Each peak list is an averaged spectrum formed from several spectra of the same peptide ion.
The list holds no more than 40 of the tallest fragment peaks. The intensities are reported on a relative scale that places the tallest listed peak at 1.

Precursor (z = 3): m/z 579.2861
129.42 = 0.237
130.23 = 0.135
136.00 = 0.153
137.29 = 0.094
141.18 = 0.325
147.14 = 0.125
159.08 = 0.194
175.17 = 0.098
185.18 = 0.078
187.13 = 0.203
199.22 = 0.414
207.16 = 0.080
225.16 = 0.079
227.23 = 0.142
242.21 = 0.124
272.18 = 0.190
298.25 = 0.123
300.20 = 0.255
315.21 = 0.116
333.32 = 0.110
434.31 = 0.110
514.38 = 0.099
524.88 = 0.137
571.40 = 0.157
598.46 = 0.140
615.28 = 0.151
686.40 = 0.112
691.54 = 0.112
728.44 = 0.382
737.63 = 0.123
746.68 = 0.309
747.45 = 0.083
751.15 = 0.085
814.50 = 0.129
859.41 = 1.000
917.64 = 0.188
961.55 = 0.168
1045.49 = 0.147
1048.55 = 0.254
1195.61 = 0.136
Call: ILQGEFSFQDHTWK, confident
Modifications: none | Monoisotopic mass: 1734.8366 Da | Explained intensity: 39% | Bond coverage: 11 of 13
Ion assignments:
129.42 = 0.237 "none"
130.23 = 0.135 "none"
136.00 = 0.153 "none"
137.29 = 0.094 "none"
141.18 = 0.325 "none"
147.14 = 0.125 "y1"
159.08 = 0.194 "immonium W"
175.17 = 0.098 "none"
185.18 = 0.078 "none"
187.13 = 0.203 "none"
199.22 = 0.414 "a2"
207.16 = 0.080 "none"
225.16 = 0.079 "none"
227.23 = 0.142 "b2"
242.21 = 0.124 "none"
272.18 = 0.190 "none"
298.25 = 0.123 "none"
300.20 = 0.255 "none"
315.21 = 0.116 "y2-H2O"
333.32 = 0.110 "y2"
434.31 = 0.110 "y3"
514.38 = 0.099 "none"
524.88 = 0.137 "y8^2+"
571.40 = 0.157 "y4"
598.46 = 0.140 "y9^2+"
615.28 = 0.151 "none"
686.40 = 0.112 "y5"
691.54 = 0.112 "y11^2+"
728.44 = 0.382 "none"
737.63 = 0.123 "none"
746.68 = 0.309 "y12-H2O^2+"
747.45 = 0.083 "none"
751.15 = 0.085 "none"
814.50 = 0.129 "y6"
859.41 = 1.000 "none"
917.64 = 0.188 "none"
961.55 = 0.168 "y7"
1045.49 = 0.147 "none"
1048.55 = 0.254 "y8"
1195.61 = 0.136 "y9"

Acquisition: Species of origin: Zea mays. Note that fragmentation was by HCD. Fragments were measured at unit resolution, so match them within 0.5 m/z.